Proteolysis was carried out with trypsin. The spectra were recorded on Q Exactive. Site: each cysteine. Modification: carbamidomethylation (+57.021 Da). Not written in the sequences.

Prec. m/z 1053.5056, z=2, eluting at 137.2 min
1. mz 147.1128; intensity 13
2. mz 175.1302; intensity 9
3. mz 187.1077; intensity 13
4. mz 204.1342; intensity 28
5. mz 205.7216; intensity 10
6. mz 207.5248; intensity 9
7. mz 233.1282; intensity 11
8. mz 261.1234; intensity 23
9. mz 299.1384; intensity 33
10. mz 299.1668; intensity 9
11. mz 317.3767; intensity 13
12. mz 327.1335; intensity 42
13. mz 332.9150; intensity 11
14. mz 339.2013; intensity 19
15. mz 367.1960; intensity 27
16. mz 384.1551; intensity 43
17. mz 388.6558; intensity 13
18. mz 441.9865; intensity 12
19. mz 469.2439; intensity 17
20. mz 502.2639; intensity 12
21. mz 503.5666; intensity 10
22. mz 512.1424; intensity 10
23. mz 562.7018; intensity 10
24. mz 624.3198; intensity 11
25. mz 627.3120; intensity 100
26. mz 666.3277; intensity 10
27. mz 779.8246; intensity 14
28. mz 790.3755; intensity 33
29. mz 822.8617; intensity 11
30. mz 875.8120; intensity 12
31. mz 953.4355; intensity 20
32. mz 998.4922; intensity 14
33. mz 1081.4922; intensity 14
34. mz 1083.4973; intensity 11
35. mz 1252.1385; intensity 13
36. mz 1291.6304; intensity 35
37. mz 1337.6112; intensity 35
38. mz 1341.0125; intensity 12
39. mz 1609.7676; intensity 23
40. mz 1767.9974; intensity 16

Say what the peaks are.
y(1) (147.1128), y(2) (204.1342), y(3) (367.1960), y(5) (627.3120), y(6) (790.3755), y(7) (953.4355), y(8) (1081.4922), y(10) (1291.6304), y(14) (1609.7676), b(2) (327.1335), b(3) (384.1551), y(2)-NH3 (187.1077), a(2) (299.1384), int(YP-CO) (233.1282), int(YP) (261.1234), int(PLQ) (339.2013), int(PLQY) (502.2639)

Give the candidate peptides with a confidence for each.
YYGIGGGFPLQYYPYYGK, 99%

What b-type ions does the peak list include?
b2 and b3.

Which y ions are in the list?
y1, y2, y3, y5, y6, y7, y8, y10 and y14.